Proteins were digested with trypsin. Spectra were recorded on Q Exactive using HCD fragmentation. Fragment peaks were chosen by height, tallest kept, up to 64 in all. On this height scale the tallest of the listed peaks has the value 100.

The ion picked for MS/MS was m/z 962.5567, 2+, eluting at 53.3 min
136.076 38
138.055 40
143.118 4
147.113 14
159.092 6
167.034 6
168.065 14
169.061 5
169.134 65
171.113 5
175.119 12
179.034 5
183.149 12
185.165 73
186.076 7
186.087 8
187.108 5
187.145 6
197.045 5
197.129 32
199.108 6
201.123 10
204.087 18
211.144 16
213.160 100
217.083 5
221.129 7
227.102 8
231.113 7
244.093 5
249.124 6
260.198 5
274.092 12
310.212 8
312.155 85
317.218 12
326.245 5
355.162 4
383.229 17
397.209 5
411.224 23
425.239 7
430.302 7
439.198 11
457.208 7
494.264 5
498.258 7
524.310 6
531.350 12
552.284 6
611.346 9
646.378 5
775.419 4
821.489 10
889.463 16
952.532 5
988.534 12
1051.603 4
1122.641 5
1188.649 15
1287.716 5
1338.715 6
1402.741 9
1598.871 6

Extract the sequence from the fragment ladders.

Precursor at m/z 962.5567 and 2+, hence neutral mass 1923.099 Da.

Beginning at water plus a proton (19.018), read the y ions from the C-terminus:
y1 147.113: +128.095 = K
y2 260.198: +113.085 = L/I
y3 317.218: +57.020 = G
y4 430.302: +113.084 = L/I
y5 531.350: +101.048 = T
y6 646.378: +115.028 = D
y7 775.419: +129.041 = E
y8 889.463: +114.044 = N
y9 988.534: +99.071 = V
y11 1188.649: +200.115 = tentatively L/I + S, or T + V, order unknown
y12 1287.716: +99.067 = V
y13 1402.741: +115.025 = D
y15 1598.871: +196.130 = tentatively P + V, order unknown
From the last y ion up to MH+: 325.24 = an open gap

Here is the b series, read from the N-terminus and starting from a proton (1.007):
b2 213.160: +212.153 = tentatively L/I + V, order unknown
b3 326.245: +113.085 = L/I

These singly charged ions give only part of the sequence: <212.153>L<196.130>DV<200.115>VNEDTLGLK. Read L as L or I.

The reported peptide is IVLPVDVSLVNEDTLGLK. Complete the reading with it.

The gap of 212.153 is IV, calculated 212.152.
The gap of 196.130 is PV, calculated 196.121.
The gap of 200.115 is SL, calculated 200.116.
The peptide's calculated mass is 1923.093 Da.

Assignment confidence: very high
Peaks accounted for: 147.11 (y1), 260.20 (y2), 317.22 (y3), 430.30 (y4), 531.35 (y5), 646.38 (y6), 775.42 (y7), 889.46 (y8), 988.53 (y9), 1188.65 (y11), 1287.72 (y12), 1402.74 (y13), 1598.87 (y15), 213.16 (b2), 326.25 (b3), 185.17 (a2), 310.21 (int(VLP)), 312.16 (int(PVD)), 411.22 (int(PVDV)), 425.24 (int(LPVD)), 498.26 (int(PVDVS))